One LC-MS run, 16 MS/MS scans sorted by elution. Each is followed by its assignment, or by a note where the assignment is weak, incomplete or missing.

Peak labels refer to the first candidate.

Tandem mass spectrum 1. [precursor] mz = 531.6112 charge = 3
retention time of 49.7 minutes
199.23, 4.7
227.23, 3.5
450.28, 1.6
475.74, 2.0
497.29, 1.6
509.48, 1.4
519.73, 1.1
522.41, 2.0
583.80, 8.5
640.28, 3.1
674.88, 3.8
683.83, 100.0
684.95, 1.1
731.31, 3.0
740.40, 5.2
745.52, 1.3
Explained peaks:
| m/z | ion |
|---|---|
| 683.83 | y12++ |
| 583.80 | y10++ |
| 740.40 | y13++ |
| 199.23 | a2 |
| 674.88 | y12-H2O++ |
| 227.23 | b2 |
| 640.28 | y11++ |
| 731.31 | y13-H2O++ |
| 475.74 | y8++ |
Best match: IISISETPNHNTMK(+8.01) (0.90)
Precursor mass error: -0.1 ppm; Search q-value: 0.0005; Protein: Uncharacterized protein (NWMN_1341, A0A0H3KCR3); Residues: 3-16; Order not shown by the fragments: S5-E6, T7-K14

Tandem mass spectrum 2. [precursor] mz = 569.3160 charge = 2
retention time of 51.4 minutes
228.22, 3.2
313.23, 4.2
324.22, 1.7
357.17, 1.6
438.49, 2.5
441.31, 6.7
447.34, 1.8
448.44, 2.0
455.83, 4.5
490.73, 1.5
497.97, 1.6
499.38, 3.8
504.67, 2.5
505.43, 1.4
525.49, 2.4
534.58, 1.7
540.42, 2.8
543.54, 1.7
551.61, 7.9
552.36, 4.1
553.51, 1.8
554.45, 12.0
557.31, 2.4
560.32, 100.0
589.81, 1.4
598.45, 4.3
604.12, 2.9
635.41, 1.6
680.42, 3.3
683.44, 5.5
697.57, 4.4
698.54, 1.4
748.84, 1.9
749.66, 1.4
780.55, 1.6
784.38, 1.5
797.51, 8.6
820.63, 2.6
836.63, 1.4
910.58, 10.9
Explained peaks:
| m/z | ion |
|---|---|
| 560.32 | parent-H2O++ |
| 554.45 | y4 |
| 910.58 | y7 |
| 797.51 | y6 |
| 441.31 | y3 |
| 683.44 | y5 |
| 455.83 | y7++ |
| 697.57 | b6 |
| 680.42 | b6-NH3 |
| 228.22 | b2 |
| 698.54 | b6 13C |
Best match: QVLNELQQR(+10.01) (0.99)
Precursor mass error: -0.3 ppm; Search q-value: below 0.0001; Protein: Uncharacterized protein (NWMN_0842, A0A0H3K7S4); Residues: 27-35; Order not shown by the fragments: Q1-V2, Q7-R9

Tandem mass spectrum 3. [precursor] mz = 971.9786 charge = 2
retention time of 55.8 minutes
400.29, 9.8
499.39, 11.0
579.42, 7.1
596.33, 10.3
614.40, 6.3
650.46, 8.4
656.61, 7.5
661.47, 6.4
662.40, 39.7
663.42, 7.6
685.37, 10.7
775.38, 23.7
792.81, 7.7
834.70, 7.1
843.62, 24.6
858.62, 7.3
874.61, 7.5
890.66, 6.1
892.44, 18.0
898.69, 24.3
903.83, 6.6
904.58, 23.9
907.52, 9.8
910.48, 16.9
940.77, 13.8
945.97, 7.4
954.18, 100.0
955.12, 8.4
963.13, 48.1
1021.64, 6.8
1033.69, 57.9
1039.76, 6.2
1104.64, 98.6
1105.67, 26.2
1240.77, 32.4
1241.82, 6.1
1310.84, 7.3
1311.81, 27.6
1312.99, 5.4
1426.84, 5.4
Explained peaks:
| m/z | ion |
|---|---|
| 1104.64 | y9 |
| 1033.69 | y8 |
| 963.13 | parent-H2O++ |
| 662.40 | y5 |
| 1240.77 | y10 |
| 1311.81 | y11 |
| 1105.67 | y9 13C |
| 843.62 | y15++ |
| 898.69 | y16-H2O++ |
| 904.58 | y7 |
| 775.38 | y6 |
| 892.44 | b9-H2O |
| 910.48 | b9 |
| 499.39 | y4 |
| 685.37 | b7-H2O |
| 400.29 | y3 |
| 907.52 | y16++ |
| 663.42 | y5 13C |
| 656.61 | y11++ |
| 834.70 | y15-H2O++ |
| 1021.64 | b10-H2O |
| 614.40 | b6-H2O |
| 1039.76 | b10 |
| 1241.82 | y10 13C |
| 1426.84 | b13-H2O |
| 1312.99 | y11 13C |
Best match: EQTGSEAK(+8.01)AEEIYVNTR(+10.01) (0.99)
Precursor mass error: +1.4 ppm; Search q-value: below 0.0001; Protein: L-lactate dehydrogenase 2 (ldh2, A6QK89); Residues: 202-218; Order not shown by the fragments: T3-E6, N15-R17

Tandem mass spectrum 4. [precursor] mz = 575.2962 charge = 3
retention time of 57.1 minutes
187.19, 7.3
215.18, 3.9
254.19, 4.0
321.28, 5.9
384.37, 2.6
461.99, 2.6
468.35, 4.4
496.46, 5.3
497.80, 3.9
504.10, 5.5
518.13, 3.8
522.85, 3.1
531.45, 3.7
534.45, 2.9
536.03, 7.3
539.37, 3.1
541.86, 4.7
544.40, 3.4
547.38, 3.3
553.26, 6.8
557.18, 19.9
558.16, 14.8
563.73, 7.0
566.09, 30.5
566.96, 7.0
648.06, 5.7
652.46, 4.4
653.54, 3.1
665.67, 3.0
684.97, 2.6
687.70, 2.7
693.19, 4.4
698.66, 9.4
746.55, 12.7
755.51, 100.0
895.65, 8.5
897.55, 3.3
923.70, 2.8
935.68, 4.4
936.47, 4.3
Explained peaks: nothing assigned
Best match: none found

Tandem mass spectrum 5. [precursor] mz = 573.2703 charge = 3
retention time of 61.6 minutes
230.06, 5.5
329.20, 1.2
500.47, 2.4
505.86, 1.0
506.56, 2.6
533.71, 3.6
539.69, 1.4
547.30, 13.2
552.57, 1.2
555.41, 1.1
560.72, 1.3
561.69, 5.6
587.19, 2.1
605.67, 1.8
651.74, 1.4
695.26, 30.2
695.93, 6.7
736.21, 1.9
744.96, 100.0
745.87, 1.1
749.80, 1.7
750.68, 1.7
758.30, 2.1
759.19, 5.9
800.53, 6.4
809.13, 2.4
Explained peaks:
| m/z | ion |
|---|---|
| 744.96 | y11++ |
| 695.26 | y10++ |
| 230.06 | b2 |
| 809.13 | y12++ |
| 587.19 | y8++ |
Best match: TQVSEWER(+10.01)DQYMK(+8.01) (0.90)
Precursor mass error: -0.3 ppm; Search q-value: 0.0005; Order not shown by the fragments: S4-E5, W6-K13

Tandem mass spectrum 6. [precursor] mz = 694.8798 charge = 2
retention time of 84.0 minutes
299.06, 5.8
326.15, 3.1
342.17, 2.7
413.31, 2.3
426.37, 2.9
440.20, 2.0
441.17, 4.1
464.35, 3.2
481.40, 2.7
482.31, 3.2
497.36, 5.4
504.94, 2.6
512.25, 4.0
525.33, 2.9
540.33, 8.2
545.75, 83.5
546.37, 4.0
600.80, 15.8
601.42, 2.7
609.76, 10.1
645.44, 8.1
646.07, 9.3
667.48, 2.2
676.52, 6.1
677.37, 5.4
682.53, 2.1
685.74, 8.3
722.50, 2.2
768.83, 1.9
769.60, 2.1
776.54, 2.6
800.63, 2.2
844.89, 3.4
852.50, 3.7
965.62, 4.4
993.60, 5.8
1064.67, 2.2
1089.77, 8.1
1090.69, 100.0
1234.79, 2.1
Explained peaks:
| m/z | ion |
|---|---|
| 1090.69 | y10 |
| 545.75 | y10++ |
| 600.80 | y11-H2O++ |
| 609.76 | y11++ |
| 685.74 | parent-H2O++ |
| 993.60 | y9 |
| 497.36 | y9++ |
| 426.37 | y4 |
| 525.33 | y5 |
| 1064.67 | a10 |
| 1234.79 | b12 |
Best match: GLQPPEELVEAAK(+8.01) (0.99)
Precursor mass error: +0.9 ppm; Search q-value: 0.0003; Protein: HPr kinase/phosphorylase (hprK, A6QF68); Residues: 89-101; Order not shown by the fragments: G1-L2, P5-L8, E10-A12

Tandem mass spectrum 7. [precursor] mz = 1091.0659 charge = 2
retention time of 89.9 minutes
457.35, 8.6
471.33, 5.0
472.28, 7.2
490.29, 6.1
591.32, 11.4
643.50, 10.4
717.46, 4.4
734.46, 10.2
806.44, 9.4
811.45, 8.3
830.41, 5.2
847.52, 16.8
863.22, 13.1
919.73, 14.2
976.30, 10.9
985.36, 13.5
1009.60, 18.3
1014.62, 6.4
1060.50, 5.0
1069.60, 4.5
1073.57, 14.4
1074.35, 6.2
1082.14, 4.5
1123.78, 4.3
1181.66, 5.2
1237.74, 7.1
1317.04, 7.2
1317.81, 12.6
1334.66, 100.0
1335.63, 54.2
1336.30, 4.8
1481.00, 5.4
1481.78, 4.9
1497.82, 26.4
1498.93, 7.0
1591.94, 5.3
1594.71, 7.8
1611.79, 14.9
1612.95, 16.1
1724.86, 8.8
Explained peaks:
| m/z | ion |
|---|---|
| 1334.66 | y12 |
| 1335.63 | y12 13C |
| 1497.82 | y13 |
| 1009.60 | y9 |
| 847.52 | b7 |
| 1612.95 | y14 13C |
| 1611.79 | y14 |
| 919.73 | y16++ |
| 985.36 | y17++ |
| 863.22 | y15++ |
| 591.32 | y5 |
| 976.30 | y17-H2O++ |
| 806.44 | y14++ |
| 1724.86 | y15 |
| 457.35 | b4 |
| 811.45 | y7 |
| 1594.71 | y14-NH3 |
| 472.28 | y4-H2O |
| 1237.74 | y11 |
| 1498.93 | y13 13C |
| 490.29 | y4 |
| 830.41 | b7-NH3 |
| 1082.14 | parent-H2O++ |
| 1123.78 | y10 |
Best match: VIMILNYPNNPTGYTPTHK(+8.01) (0.99)
Precursor mass error: -0.3 ppm; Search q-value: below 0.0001; Protein: Aspartate transaminase (NWMN_1871, A0A0H3K9C1); Residues: 189-207; Order not shown by the fragments: V1-I2, P11-T12, G13-Y14, P16-K19

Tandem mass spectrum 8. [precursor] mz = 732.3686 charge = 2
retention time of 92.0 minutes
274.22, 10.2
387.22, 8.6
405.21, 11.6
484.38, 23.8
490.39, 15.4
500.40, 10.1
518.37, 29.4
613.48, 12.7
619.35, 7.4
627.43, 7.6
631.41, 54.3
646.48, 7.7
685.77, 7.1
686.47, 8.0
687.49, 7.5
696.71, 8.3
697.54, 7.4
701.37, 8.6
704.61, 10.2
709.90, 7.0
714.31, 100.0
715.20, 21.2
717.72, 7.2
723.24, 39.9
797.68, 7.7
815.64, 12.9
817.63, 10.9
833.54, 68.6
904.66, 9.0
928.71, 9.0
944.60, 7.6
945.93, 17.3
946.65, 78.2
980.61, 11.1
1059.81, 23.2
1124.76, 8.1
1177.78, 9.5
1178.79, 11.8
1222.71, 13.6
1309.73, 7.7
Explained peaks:
| m/z | ion |
|---|---|
| 946.65 | y8 |
| 833.54 | y7 |
| 631.41 | y5 or b6 |
| 723.24 | parent-H2O++ |
| 518.37 | b5 |
| 484.38 | y4 |
| 1059.81 | y9 |
| 490.39 | a5 |
| 1222.71 | b11 |
| 815.64 | b8-H2O or y7-H2O |
| 613.48 | y5-H2O or b6-H2O |
| 405.21 | b4 |
| 980.61 | b9 |
| 274.22 | b3 |
| 500.40 | b5-H2O |
| 928.71 | y8-H2O |
| 387.22 | b4-H2O |
| 1309.73 | b12 |
Best match: SDAMILTTFNQSK(+8.01) (0.99)
Precursor mass error: +0.6 ppm; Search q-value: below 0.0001; Protein: Uncharacterized protein (NWMN_0925, A0A0H3K807); Residues: 87-99; Order not shown by the fragments: S1-A3, T7-F9, N10-Q11

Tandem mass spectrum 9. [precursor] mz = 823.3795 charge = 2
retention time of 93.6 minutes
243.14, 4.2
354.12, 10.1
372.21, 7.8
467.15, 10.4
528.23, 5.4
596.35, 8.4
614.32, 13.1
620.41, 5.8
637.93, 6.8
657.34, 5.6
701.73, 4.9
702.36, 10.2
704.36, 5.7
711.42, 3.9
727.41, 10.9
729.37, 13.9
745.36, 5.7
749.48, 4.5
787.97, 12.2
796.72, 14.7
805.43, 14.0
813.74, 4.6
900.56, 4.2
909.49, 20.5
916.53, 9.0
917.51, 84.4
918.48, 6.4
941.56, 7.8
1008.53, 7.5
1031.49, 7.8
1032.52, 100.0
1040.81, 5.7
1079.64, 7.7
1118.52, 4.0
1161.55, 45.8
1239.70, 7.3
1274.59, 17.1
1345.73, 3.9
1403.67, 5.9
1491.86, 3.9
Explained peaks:
| m/z | ion |
|---|---|
| 1032.52 | y9 |
| 917.51 | y8 |
| 1161.55 | y10 |
| 1274.59 | y11 |
| 729.37 | b6 |
| 614.32 | b5 |
| 467.15 | b4-H2O |
| 702.36 | y12++ |
| 354.12 | b3-H2O |
| 596.35 | b5-H2O |
| 372.21 | b3 |
| 637.93 | y11++ |
| 918.48 | y8 13C |
| 657.34 | y6 |
| 528.23 | y5 |
| 243.14 | b2 |
| 900.56 | y8-NH3 |
| 1118.52 | b9 |
| 1345.73 | b11-H2O |
| 711.42 | b6-H2O |
| 1491.86 | b13 |
Best match: EIELEDPYENMGAK(+8.01) (0.99)
Precursor mass error: +0.7 ppm; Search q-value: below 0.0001; Protein: Chaperonin GroEL (groEL, A6QIM7); Residues: 58-71; Order not shown by the fragments: E1-I2, P7-Y8, N10-A13

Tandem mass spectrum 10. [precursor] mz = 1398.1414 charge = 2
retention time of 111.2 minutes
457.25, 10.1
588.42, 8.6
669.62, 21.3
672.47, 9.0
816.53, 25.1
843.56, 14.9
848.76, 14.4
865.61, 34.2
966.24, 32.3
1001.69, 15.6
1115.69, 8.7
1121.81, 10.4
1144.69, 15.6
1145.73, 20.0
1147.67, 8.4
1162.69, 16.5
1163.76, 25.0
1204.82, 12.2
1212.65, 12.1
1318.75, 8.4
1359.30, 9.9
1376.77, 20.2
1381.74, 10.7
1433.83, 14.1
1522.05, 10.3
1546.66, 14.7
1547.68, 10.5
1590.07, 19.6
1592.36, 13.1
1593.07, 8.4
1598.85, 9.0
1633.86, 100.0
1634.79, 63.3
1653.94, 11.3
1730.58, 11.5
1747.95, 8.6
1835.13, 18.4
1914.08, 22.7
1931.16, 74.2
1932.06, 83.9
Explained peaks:
| m/z | ion |
|---|---|
| 1633.86 | y15 |
| 1932.06 | y18 13C |
| 1931.16 | y18 |
| 1634.79 | y15 13C |
| 865.61 | b8 |
| 966.24 | y18++ |
| 816.53 | y7 |
| 1914.08 | y18-NH3 |
| 669.62 | y6 |
| 1162.69 | b11 |
| 1144.69 | b11-H2O |
| 1001.69 | y9 |
| 1546.66 | y14 |
| 1547.68 | y14 13C |
| 1318.75 | y12 |
| 1593.07 | b15 |
Best match: ATSLFETDPSISNNDDSGQFNVVDSK(+8.01) (0.90)
Precursor mass error: +0.8 ppm; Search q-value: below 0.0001; Protein: N-acetylmuramoyl-L-alanine amidase domain protein (NWMN_2543, A0A0H3KJ61); Residues: 293-318; Order not shown by the fragments: A1-D8, P9-I11, D16-S17, G18-Q19, N21-K26

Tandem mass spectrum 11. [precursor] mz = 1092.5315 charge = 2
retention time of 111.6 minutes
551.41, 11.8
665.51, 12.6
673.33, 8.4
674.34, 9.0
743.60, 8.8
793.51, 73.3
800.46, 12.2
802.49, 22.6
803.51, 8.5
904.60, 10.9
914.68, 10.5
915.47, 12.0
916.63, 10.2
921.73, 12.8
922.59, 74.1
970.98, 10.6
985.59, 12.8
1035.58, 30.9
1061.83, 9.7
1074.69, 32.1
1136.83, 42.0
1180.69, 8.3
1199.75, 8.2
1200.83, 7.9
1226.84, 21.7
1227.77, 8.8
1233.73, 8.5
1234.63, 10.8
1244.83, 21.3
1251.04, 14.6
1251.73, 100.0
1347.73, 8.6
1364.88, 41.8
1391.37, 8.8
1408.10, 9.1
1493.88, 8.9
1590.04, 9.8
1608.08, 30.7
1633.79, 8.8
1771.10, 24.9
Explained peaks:
| m/z | ion |
|---|---|
| 1251.73 | y12 |
| 922.59 | y9 |
| 793.51 | y8 |
| 1136.83 | y11 |
| 1364.88 | y13 |
| 1035.58 | y10 |
| 1608.08 | y15 |
| 1771.10 | y16 |
| 802.49 | b7-H2O |
| 665.51 | y6 |
| 915.47 | b8-H2O |
| 551.41 | y5 |
| 904.60 | y9-H2O |
| 1234.63 | y12-NH3 or a11 |
| 674.34 | b6-NH3 |
| 1493.88 | y14 |
| 1633.79 | b15 |
| 1347.73 | y13-NH3 |
| 1233.73 | y12-H2O |
| 673.33 | b6-H2O |
Best match: ENGLYNEIDTIEGANGPEIK(+8.01) (0.99)
Precursor mass error: +0.5 ppm; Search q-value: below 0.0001; Protein: Putative pyridoxal phosphate-dependent acyltransferase (SAV0550, P60121); Residues: 18-37; Order not shown by the fragments: E1-L4, G13-A14, G16-K20

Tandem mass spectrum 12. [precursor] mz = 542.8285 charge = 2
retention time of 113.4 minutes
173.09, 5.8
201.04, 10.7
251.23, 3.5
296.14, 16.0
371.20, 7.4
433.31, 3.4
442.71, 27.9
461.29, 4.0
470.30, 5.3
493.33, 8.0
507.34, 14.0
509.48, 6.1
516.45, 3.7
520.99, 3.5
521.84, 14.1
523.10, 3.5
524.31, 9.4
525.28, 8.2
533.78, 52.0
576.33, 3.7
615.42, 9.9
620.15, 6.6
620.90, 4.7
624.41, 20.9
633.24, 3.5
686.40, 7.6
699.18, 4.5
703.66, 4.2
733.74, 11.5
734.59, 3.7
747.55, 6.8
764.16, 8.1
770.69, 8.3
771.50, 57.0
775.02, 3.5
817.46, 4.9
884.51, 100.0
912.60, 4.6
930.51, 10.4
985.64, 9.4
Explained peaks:
| m/z | ion |
|---|---|
| 884.51 | y7 |
| 771.50 | y6 |
| 533.78 | parent-H2O++ |
| 442.71 | y7++ |
| 624.41 | y5 |
| 296.14 | b3-H2O |
| 201.04 | b2 |
| 930.51 | b8 |
| 985.64 | y8 |
| 493.33 | y8++ |
| 686.40 | b6-H2O |
| 509.48 | y4 |
| 173.09 | a2 |
| 817.46 | b7 |
| 912.60 | b8-H2O |
| 461.29 | b4 |
| 576.33 | b5 |
| 251.23 | y2-NH3 |
| 433.31 | a4 |
Best match: VTLFDQIIK(+8.01) (0.99)
Precursor mass error: +0.5 ppm; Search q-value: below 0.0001; Protein: HTH-type transcriptional regulator SarS (sarS, A6QD96); Residues: 108-116; Order not shown by the fragments: Q6-I7

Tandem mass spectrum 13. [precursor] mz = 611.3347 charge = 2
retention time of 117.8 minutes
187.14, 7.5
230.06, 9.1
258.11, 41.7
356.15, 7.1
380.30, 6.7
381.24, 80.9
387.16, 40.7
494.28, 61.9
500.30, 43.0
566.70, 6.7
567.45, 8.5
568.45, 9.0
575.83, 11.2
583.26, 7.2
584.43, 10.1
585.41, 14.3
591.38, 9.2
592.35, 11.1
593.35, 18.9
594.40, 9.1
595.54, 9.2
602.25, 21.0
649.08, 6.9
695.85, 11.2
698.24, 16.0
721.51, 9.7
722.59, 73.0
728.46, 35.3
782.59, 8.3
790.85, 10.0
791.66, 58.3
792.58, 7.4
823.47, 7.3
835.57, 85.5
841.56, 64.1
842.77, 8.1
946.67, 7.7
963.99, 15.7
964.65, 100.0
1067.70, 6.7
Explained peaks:
| m/z | ion |
|---|---|
| 964.65 | y8 |
| 835.57 | y7 |
| 381.24 | y3 |
| 722.59 | y6 |
| 841.56 | b7 |
| 494.28 | y4 |
| 500.30 | b4 |
| 258.11 | b2 |
| 387.16 | b3 |
| 728.46 | b6 |
| 602.25 | parent-H2O++ |
| 585.41 | a5 |
| 575.83 | y9++ |
| 592.35 | y5-NH3 |
| 591.38 | y5-H2O |
| 595.54 | b5-H2O |
| 230.06 | a2 |
| 946.67 | y8-H2O |
| 823.47 | b7-H2O |
| 1067.70 | b9 |
Best match: AWELLDLPEK(+8.01) (0.99)
Precursor mass error: +1.3 ppm; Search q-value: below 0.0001; Protein: Uncharacterized protein (NWMN_0910, A0A0H3KC04); Residues: 84-93; Order not shown by the fragments: L5-D6, P8-E9

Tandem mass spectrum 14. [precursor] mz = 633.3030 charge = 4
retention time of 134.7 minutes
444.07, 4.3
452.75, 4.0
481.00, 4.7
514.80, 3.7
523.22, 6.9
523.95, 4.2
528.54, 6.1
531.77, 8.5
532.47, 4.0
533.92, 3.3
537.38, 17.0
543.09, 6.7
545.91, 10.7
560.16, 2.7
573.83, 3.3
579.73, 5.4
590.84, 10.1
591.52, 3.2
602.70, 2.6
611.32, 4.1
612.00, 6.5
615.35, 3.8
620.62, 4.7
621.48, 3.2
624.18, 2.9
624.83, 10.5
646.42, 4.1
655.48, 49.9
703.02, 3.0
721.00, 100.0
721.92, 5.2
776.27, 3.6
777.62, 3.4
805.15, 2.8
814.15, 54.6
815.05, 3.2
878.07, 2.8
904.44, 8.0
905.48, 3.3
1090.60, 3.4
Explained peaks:
| m/z | ion |
|---|---|
| 721.00 | y11++ |
| 814.15 | y12++ |
| 655.48 | y10++ |
| 545.91 | b8++ |
| 590.84 | y9++ |
| 904.44 | b7 |
| 611.32 | b9++ |
| 776.27 | b6 |
| 1090.60 | b8 |
| 905.48 | b7 13C |
| 878.07 | y13++ |
Best match: FEHTFNQWMENIR(+10.01)DWTISR(+10.01) (0.90)
Precursor mass error: +2.6 ppm; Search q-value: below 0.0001; Protein: Valine--tRNA ligase (valS, A6QHJ8); Residues: 387-405; Order not shown by the fragments: F1-N6, N11-R19

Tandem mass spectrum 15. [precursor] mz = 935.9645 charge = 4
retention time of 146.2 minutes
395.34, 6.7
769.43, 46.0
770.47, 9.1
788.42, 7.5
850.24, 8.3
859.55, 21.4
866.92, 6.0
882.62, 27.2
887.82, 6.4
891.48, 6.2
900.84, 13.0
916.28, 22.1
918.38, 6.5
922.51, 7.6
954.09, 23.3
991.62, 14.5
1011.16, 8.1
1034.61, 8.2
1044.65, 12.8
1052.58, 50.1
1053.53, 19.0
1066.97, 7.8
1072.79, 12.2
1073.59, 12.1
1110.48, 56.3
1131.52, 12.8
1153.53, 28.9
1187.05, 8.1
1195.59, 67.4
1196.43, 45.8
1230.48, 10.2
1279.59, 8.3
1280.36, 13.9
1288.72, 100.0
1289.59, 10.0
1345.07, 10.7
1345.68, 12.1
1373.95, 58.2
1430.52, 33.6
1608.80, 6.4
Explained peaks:
| m/z | ion |
|---|---|
| 1288.72 | b21++ |
| 1195.59 | b20++ |
| 1373.95 | b23++ |
| 1110.48 | b28+++ |
| 1052.58 | y9 |
| 769.43 | y6 |
| 1430.52 | b24++ |
| 1153.53 | b29+++ |
| 882.62 | y7 |
| 954.09 | b24+++ |
| 916.28 | b23+++ |
| 859.55 | b21+++ |
| 1053.53 | y9 13C |
| 991.62 | b25+++ |
| 1131.52 | b19++ |
| 1072.79 | b27+++ |
| 1345.07 | b22++ |
| 770.47 | y6 13C |
| 1279.59 | b21-H2O++ |
| 1034.61 | y9-H2O |
| 1187.05 | b20-NH3++ or b20-H2O++ |
| 395.34 | y3-H2O |
Best match: FIEDIDHVNPDEVR(+10.01)VEDIDEWIGLLDQLEEK(+8.01) (0.90)
Precursor mass error: +1.7 ppm; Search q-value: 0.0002; Protein: Uncharacterized protein (NWMN_1768, A0A0H3KDM7); Residues: 17-47; Order not shown by the fragments: F1-D19, D26-Q27, E30-K31

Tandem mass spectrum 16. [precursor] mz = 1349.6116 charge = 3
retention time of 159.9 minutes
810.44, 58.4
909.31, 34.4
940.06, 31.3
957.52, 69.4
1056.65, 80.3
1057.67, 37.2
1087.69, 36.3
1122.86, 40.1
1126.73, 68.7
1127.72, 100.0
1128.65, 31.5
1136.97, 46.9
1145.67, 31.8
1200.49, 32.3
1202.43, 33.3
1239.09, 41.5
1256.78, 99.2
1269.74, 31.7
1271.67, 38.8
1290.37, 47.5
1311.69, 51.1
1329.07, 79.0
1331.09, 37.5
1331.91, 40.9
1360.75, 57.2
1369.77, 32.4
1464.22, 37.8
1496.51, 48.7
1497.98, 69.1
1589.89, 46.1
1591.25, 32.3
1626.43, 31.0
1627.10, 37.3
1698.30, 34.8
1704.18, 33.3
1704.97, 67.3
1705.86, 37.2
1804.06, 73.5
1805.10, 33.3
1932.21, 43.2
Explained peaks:
| m/z | ion |
|---|---|
| 1127.72 | b10 |
| 1256.78 | b11 |
| 1056.65 | b9 |
| 1804.06 | y15 |
| 957.52 | b8 |
| 1497.98 | b13 |
| 1126.73 | y9 |
| 1704.97 | y14 |
| 810.44 | b7 |
| 1360.75 | y11 |
| 1311.69 | y33+++ |
| 1496.51 | y25++ |
| 1589.89 | y13 |
| 1932.21 | b33++ or y16 |
| 1122.86 | b19++ |
| 1627.10 | b14 |
| 1057.67 | b9 13C |
| 1705.86 | y14 13C |
| 1805.10 | y15 13C |
| 1369.77 | b12 |
| 1145.67 | y19++ |
| 1128.65 | b10 13C |
Best match: DR(+10.01)GDQEVFVAELQEMQETQVDNDAYDDNEIEIIR(+10.01) (0.90)
Precursor mass error: -2.7 ppm; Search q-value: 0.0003; Protein: Ribosome hibernation promotion factor (hpf, Q99VM3); Residues: 102-135; Order not shown by the fragments: R2-V7, Q16-Q19, N22-D23, A24-Y25, D26-R34

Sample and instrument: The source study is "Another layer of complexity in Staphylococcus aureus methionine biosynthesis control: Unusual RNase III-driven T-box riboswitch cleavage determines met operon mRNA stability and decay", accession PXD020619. The sample analysed here came from Staphylococcus aureus subsp. aureus str. Newman. Digest: trypsin. Frag. method: CID. Fragment m/z values are accurate only to about 0.5.